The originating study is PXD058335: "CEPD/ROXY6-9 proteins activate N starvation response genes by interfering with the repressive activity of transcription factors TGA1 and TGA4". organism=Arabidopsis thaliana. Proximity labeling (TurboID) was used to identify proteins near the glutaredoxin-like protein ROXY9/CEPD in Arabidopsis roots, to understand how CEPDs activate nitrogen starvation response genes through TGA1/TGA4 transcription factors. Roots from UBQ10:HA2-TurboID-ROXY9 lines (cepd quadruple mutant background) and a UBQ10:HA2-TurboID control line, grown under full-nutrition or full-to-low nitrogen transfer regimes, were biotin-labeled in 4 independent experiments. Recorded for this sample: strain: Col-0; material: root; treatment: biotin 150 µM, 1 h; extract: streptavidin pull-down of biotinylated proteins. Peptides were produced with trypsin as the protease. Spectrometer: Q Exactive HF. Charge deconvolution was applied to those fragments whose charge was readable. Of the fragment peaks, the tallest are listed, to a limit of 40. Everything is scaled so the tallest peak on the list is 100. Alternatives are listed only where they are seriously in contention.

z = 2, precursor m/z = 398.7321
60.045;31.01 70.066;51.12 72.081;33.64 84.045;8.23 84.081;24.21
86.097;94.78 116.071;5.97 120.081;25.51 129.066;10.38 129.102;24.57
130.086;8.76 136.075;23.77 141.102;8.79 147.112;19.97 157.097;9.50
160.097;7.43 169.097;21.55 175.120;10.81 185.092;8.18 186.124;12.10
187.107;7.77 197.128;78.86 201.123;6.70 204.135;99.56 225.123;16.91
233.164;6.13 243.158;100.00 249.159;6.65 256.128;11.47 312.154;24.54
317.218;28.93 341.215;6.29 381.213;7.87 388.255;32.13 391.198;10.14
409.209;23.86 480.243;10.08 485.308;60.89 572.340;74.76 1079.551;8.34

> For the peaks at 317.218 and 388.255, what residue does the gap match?
The distance between the peaks is 71.037, which fits the residue mass of alanine (A), 71.037.

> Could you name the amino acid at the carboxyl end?
Lysine, K.

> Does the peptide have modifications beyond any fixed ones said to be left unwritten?
Yes, the peptide carries cyclisation to pyroglutamate on the N-terminus.

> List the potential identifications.
(-17.03)-QISPAIGK
Match confidence: near certain
Other candidates: none found

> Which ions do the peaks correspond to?
147.112: y1, 204.135: y2, 317.218: y3, 388.255: y4, 485.308: y5, 243.158: y5(2+), 572.340: y6, 225.123: b2, 312.154: b3, 409.209: b4, 480.243: b5, 129.102: y1-H2O, 130.086: y1-NH3, 186.124: y2-H2O, 187.107: y2-NH3, 391.198: b4-H2O, 84.045: a1, 197.128: a2, 381.213: a4, 141.102: PA-CO internal, 157.097: SP-CO internal, 169.097: PA internal, 185.092: SP internal, 201.123: IS internal, 256.128: SPA internal, 60.045: immonium S, 70.066: immonium P, 84.081: immonium K-NH3, 86.097: immonium L/I

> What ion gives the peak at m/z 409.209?
Peak at m/z 409.209, assigned b4: the first 4 residues (QISP), charge 1+.

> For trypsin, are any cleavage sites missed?
The peptide contains none.

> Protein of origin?
ATP-dependent helicase BRM (BRM, Q6EVK6), residues 509 to 516 (not unique: other genes encoding it, 3).